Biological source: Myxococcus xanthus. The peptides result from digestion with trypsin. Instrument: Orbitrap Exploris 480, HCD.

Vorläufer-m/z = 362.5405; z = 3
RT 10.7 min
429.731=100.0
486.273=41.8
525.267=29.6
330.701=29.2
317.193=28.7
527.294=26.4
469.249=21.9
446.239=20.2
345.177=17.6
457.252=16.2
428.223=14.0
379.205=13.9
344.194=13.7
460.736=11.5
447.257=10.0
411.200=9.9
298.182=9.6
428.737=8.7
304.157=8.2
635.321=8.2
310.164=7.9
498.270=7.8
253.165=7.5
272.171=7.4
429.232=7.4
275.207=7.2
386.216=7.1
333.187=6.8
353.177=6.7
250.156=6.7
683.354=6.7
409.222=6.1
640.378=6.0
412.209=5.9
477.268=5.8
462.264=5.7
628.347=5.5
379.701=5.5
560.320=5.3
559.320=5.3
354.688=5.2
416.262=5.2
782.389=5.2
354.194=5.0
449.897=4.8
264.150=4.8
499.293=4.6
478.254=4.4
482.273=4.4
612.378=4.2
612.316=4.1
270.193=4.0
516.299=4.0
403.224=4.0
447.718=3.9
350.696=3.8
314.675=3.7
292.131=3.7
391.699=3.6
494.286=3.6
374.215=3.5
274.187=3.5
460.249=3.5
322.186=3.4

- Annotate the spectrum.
  317.19 is y3 +AAR, 446.24 is y4 +E, 559.32 is y5 +L, 344.19 is y6^2 +Q, 270.19 is b2 +IR, 527.29 is b4 +EQ, 264.15 is b4^2, 640.38 is b5 +L, 428.22 is y4-H2O, 478.25 is y8-NH3^2, 253.17 is b2-NH3

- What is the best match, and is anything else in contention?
  1. IREQLEAAR | 0.99